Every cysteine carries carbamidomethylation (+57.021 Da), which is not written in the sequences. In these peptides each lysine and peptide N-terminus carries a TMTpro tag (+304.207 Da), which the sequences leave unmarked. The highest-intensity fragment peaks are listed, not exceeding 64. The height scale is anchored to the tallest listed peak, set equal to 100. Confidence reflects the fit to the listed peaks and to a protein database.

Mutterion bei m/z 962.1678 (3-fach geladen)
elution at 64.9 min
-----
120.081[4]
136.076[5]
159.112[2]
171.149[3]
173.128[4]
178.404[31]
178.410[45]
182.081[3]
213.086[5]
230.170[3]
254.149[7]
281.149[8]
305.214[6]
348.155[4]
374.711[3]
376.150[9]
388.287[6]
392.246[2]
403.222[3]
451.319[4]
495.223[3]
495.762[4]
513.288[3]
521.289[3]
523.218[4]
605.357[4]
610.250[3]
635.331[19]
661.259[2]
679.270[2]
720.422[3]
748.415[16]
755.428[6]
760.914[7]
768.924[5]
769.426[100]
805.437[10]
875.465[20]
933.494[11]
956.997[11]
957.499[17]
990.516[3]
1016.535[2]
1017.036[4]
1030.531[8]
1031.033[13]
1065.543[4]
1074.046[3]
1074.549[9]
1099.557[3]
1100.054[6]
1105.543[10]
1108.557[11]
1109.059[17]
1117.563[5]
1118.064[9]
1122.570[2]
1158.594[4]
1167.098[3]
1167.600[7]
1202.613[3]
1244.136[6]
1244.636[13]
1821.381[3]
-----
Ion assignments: 182.081 = y1, 281.149 = y2, 392.246 = b1, 521.289 = b2, 635.331 = b3, 748.415 = b4, 805.437 = b5, 933.494 = b6, 990.516 = b7, 1105.543 = b8, 769.426 = b9²⁺, 875.465 = b11²⁺, 956.997 = b12²⁺, 1030.531 = b13²⁺, 1074.046 = b14²⁺, 1117.563 = b15²⁺, 1167.098 = b16²⁺, 1202.613 = b17²⁺, 760.914 = b9-NH3²⁺, 1065.543 = b14-NH3²⁺, 1108.557 = b15-H2O²⁺, 1109.059 = b15-NH3²⁺, 1158.594 = b16-NH3²⁺, 1244.136 = b18-H2O²⁺, 1244.636 = b18-NH3²⁺, 720.422 = a4, 213.086 = PD internal, 376.150 = PDY internal, 523.218 = PDYF internal, 605.357 = GDK internal, 610.250 = PDYFS internal, 120.081 = F immonium, 136.076 = Y immonium, 305.214 = whole tag, 957.499 = b12²⁺ iso1, 1031.033 = b13²⁺ iso1, 1118.064 = b15²⁺ iso1, 1167.600 = b16²⁺ iso1
Ranked matches:
1. SENLGQGDKPDYFSSVATVVY [99%]
Monoisotopic mass: 2883.4787 Da
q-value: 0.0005
Protein: Replication protein A 70 kDa DNA-binding subunit (RPA1, P27694)
Position in protein: 450-470
Specificity: one end was not made by the enzyme

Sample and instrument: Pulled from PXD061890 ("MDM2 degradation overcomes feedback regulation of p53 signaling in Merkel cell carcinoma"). In terms of species, the sample is from Homo sapiens. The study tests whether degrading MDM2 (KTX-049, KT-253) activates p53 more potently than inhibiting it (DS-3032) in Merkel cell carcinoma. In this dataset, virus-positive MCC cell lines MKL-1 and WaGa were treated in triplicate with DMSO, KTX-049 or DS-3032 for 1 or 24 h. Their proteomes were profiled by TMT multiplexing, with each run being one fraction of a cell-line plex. The peptides come from proteins digested with trypsin. The instrument in this experiment was Orbitrap Fusion Lumos; ions were fragmented by HCD.